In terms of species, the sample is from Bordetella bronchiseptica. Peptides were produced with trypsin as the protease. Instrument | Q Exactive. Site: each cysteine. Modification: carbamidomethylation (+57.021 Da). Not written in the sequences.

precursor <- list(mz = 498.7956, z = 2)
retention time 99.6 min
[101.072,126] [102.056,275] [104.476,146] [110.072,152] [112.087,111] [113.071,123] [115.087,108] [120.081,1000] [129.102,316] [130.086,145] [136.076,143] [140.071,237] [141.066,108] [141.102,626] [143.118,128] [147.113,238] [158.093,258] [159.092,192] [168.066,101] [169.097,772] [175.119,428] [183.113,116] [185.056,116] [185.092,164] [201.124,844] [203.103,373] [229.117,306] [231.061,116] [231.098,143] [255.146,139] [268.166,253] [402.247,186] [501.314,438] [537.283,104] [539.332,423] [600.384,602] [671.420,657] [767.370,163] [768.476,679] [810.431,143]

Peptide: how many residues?
Residue count: 9.

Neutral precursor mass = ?
995.577 Da, where the mass equals 2 times (m/z − 1.00728).

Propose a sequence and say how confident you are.
VEPAVVNIR [99%]

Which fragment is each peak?
ion	m/z
y1	175.119
y3	402.247
y4	501.314
y5	600.384
y6	671.420
y7	768.476
b2	229.117
y1-NH3	158.093
a2	201.124
internal PAV	268.166
Imm-E	102.056
Imm-R-NH3	112.087

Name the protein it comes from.
Probable periplasmic serine endoprotease DegP-like (L490_3525, A0ABR4RIB8), residues 50 to 58.

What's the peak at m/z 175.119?
The ion at m/z 175.119 is y1, corresponding to the last residue (R), charge 1+.